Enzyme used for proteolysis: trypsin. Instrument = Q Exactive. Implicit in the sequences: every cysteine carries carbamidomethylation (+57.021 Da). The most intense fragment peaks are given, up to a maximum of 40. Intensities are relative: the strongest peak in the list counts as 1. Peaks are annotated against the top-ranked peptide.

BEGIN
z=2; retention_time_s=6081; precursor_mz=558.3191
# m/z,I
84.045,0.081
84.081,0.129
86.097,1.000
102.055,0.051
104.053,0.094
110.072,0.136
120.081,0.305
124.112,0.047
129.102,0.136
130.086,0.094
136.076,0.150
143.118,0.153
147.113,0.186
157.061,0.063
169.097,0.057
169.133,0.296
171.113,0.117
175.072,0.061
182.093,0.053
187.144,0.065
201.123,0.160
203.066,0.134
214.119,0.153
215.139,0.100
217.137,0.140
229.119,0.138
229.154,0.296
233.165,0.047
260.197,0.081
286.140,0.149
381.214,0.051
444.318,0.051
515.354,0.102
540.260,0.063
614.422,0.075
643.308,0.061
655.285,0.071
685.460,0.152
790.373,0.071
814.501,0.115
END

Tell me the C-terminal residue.
It is lysine (K).

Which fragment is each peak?
147.113  y1+ +K
260.197  y2+ +L
444.318  y4+ +AL
515.354  y5+ +A
614.422  y6+ +V
685.460  y7+ +A
814.501  y8+ +E
203.066  b2+ +SD
129.102  y1-H2O+
130.086  y1-NH3+
175.072  a2+
84.045  immonium E-H2O
84.081  immonium K-NH3
86.097  immonium L/I
102.055  immonium E

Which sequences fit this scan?
SDVEAVAALLK
Match confidence: almost certain, 99%

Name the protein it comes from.
Essential for reactive oxygen species protein (LOC127373738, E6ZGI6), residues 149 to 159.

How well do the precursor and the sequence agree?
The expected m/z is 558.3190, making the error +0.2 ppm.

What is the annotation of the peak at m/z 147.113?
The ion y1+ gives the peak at m/z 147.113; it corresponds to the last residue (K), charge 1+.